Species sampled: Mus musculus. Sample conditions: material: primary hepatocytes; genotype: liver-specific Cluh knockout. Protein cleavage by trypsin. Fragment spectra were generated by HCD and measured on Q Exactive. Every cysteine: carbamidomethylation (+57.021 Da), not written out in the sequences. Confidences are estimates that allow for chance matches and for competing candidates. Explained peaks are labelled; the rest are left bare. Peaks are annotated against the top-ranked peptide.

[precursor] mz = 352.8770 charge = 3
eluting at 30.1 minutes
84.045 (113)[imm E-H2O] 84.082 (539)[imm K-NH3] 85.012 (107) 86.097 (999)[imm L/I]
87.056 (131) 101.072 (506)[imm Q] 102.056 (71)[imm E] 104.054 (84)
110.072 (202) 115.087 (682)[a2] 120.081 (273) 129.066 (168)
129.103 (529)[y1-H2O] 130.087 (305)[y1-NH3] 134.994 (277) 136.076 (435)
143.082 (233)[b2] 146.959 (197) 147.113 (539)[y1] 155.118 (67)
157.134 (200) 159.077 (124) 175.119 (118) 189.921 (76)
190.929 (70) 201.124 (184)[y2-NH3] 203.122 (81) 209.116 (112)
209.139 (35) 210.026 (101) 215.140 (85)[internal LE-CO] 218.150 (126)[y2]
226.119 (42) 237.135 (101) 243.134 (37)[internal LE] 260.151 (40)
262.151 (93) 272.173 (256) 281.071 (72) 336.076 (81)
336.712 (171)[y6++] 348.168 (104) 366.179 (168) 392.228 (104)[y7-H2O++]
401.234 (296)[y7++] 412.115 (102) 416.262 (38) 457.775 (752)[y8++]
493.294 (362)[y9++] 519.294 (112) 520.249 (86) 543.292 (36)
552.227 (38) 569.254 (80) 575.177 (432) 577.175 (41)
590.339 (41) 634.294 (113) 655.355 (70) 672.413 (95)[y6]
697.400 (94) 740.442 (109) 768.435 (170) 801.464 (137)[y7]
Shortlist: {"AALEQRGLAK": "99%"}
Mods: none
Molecular formula: C45H81N15O14
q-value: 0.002
Source protein: Apoptotic chromatin condensation inducer in the nucleus (Acin1, Q9JIX8)
Taxon: Mus musculus
Residues whose order the peaks leave open: Q5-L8